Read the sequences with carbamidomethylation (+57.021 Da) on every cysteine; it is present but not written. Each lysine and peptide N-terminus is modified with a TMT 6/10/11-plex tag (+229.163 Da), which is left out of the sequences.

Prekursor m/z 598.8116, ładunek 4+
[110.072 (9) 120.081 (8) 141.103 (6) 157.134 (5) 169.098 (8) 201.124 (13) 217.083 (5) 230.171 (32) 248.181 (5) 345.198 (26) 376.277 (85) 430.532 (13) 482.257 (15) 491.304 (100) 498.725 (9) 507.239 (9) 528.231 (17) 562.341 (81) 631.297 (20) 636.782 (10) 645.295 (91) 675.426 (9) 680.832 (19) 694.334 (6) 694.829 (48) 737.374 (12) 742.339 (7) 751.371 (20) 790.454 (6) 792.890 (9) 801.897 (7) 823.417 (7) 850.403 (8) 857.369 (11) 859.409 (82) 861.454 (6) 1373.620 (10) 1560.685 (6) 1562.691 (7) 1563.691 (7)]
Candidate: DHMEDRFEVLTDLAN(+0.98)K
Confidence in the match: 0.99
PTMs: deamidation on N15 | Monoisotopic mass: 2391.2146 Da | Error: +1.1 ppm | Explained intensity: 82% | Backbone bonds with an ion: 13 of 15 | Protein: Protein phosphatase 1L (Ppm1l, Q8BHN0) | Residues: 103-118 | Organism: Mus musculus | Neutral mass: 2391.217 Da | Order not shown by the fragments: M3-E4, F7-E8
Peaks accounted for: 376.277 = y(1) | 491.304 = y(2) | 562.341 = y(3) | 675.426 = y(4) | 790.454 = y(5) | 345.198 = b(1) | 482.257 = b(2) | 742.339 = b(4) | 857.369 = b(5) | 507.239 = b(6)(2+) | 645.295 = b(8)(2+) | 430.532 = b(8)(3+) | 694.829 = b(9)(2+) | 751.371 = b(10)(2+) | 801.897 = b(11)(2+) | 859.409 = b(12)(2+) | 498.725 = b(6)-NH3(2+) | 636.782 = b(8)-NH3(2+) | 792.890 = b(11)-H2O(2+) | 850.403 = b(12)-H2O(2+) | 217.083 = internal TD | 110.072 = immonium H | 120.081 = immonium F | 230.171 = intact tag

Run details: Taxonomy: Mus musculus. The sample: strain: C57BL/6J; material: pancreatic islets.